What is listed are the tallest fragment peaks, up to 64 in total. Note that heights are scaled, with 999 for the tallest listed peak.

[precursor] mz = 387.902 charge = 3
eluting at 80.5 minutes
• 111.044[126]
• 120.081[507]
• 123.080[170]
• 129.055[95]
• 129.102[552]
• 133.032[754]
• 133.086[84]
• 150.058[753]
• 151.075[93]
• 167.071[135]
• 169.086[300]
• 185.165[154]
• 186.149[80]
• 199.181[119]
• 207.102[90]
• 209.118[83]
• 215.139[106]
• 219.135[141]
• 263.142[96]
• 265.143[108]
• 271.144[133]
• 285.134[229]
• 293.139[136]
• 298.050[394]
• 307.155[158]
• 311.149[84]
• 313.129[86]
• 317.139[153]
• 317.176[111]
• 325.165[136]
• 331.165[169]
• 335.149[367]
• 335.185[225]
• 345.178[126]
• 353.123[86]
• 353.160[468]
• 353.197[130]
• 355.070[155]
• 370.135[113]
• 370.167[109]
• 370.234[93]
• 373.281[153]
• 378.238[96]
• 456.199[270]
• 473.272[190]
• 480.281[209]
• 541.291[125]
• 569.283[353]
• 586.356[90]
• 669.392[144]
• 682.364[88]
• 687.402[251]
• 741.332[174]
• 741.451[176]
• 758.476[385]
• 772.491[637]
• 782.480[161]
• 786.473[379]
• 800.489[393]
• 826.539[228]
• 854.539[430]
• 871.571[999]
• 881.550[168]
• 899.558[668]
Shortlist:
* KTDKTLVLLM - 99%
Formula: C52H96N12O15S; Theoretical neutral mass: 1160.6839 Da; Explained intensity: 24%; Cleavages seen: 6 of 9; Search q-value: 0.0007; Species: Homo sapiens; Order not fixed by the main ion series: K1-D3, T5-L6
Assignments:
• 111.044[126] "?"
• 120.081[507] "?"
• 123.080[170] "?"
• 129.055[95] "?"
• 129.102[552] "?"
• 133.032[754] "?"
• 133.086[84] "?"
• 150.058[753] "y1"
• 151.075[93] "?"
• 167.071[135] "?"
• 169.086[300] "?"
• 185.165[154] "?"
• 186.149[80] "?"
• 199.181[119] "?"
• 207.102[90] "?"
• 209.118[83] "?"
• 215.139[106] "?"
• 219.135[141] "?"
• 263.142[96] "y2"
• 265.143[108] "?"
• 271.144[133] "?"
• 285.134[229] "?"
• 293.139[136] "?"
• 298.050[394] "?"
• 307.155[158] "?"
• 311.149[84] "?"
• 313.129[86] "?"
• 317.139[153] "?"
• 317.176[111] "?"
• 325.165[136] "?"
• 331.165[169] "?"
• 335.149[367] "?"
• 335.185[225] "?"
• 345.178[126] "b3"
• 353.123[86] "?"
• 353.160[468] "?"
• 353.197[130] "?"
• 355.070[155] "?"
• 370.135[113] "?"
• 370.167[109] "?"
• 370.234[93] "?"
• 373.281[153] "?"
• 378.238[96] "?"
• 456.199[270] "?"
• 473.272[190] "b4"
• 480.281[209] "?"
• 541.291[125] "?"
• 569.283[353] "?"
• 586.356[90] "?"
• 669.392[144] "b6-H2O"
• 682.364[88] "?"
• 687.402[251] "b6"
• 741.332[174] "?"
• 741.451[176] "?"
• 758.476[385] "a7"
• 772.491[637] "?"
• 782.480[161] "?"
• 786.473[379] "b7"
• 800.489[393] "y7-NH3"
• 826.539[228] "?"
• 854.539[430] "?"
• 871.571[999] "?"
• 881.550[168] "b8-H2O"
• 899.558[668] "b8"

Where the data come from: The sample originates from Homo sapiens. Sample details: material: primary tumor tissue (colon); clinical group: colorectal adenocarcinoma; extract: HLA class I peptides (W6/32 immunoprecipitation). Data were acquired on peptides that had not been treated with a protease. MS/MS acquired on Orbitrap Ascend.